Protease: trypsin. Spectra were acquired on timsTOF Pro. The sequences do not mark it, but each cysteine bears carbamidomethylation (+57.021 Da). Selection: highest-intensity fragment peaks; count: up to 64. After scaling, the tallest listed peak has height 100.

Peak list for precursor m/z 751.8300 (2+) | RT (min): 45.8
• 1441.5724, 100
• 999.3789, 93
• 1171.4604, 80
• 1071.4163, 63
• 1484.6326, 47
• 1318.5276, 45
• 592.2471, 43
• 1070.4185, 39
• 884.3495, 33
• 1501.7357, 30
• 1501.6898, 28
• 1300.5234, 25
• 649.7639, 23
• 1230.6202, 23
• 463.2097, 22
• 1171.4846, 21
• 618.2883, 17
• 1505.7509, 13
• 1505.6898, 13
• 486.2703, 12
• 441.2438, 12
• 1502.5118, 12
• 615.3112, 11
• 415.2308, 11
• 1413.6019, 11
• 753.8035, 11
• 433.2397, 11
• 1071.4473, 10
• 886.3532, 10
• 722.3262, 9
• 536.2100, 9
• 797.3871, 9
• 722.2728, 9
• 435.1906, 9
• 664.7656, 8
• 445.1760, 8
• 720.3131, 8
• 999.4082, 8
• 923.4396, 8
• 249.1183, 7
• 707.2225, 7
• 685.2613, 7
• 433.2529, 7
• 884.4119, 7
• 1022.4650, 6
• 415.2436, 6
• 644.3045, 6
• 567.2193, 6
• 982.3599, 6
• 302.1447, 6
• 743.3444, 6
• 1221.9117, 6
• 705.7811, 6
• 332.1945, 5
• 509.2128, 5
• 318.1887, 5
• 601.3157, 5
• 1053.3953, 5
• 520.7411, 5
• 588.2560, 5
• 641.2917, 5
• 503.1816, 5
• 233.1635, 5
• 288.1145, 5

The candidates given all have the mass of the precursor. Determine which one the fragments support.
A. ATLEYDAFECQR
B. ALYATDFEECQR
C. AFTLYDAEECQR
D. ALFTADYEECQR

Final answer: D, ALFTADYEECQR.

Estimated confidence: 0.99
Peak labels:
m/z 288.1145: internal TAD
m/z 332.1945: b3+
m/z 415.2308: b4-H2O+
m/z 433.2397: b4+
m/z 463.2097: y3+
m/z 486.2703: b5-H2O+
m/z 592.2471: y4+
m/z 884.3495: y6+
m/z 999.3789: y7+
m/z 1053.3953: y8-NH3+
m/z 1070.4185: y8+
m/z 1171.4604: y9+
m/z 1300.5234: y10-H2O+
m/z 1318.5276: y10+
m/z 1413.6019: y11-H2O+